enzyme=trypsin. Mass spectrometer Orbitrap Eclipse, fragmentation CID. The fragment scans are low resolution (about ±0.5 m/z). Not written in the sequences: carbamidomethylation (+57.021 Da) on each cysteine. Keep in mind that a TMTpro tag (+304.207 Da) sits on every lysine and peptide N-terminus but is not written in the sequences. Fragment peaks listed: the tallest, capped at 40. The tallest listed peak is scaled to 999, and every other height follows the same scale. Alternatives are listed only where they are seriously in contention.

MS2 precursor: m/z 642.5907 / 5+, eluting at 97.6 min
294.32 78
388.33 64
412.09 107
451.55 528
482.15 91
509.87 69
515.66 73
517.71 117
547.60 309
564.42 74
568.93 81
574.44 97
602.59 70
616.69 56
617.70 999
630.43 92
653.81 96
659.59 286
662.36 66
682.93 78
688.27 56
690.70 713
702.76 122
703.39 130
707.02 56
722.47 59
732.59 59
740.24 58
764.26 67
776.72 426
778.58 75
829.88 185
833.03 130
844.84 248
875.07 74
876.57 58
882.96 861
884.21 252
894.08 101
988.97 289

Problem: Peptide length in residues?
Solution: 20 residues.

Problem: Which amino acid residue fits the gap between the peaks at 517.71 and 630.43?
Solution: The separation is 112.72, consistent with leucine or isoleucine (L/I) at residue mass 113.08.

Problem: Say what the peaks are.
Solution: y1 +K 451.55, y2 +I 564.42, y5 +PTN 876.57, y7 2+ +RD 574.44, y9 2+ +QE 703.39, y10 2+ +F 776.72, y11 2+ +I 833.03, y14 2+ +PIT 988.97, y14 3+ 659.59, b2 +LV 517.71, b3 +I 630.43, b6 2+ +NGK 617.70, b10 2+ 829.88, b17 3+ 844.84, b18 3+ +N 882.96, y2-NH3 547.60, a3 602.59

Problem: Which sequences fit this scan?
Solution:
1. LVINGKPITIFQERDPTNIK	99%

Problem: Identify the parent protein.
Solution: Glyceraldehyde-3-phosphate dehydrogenase (Gapdh, P16858), residues 65 to 84; the same sequence is also encoded elsewhere (other genes: 2).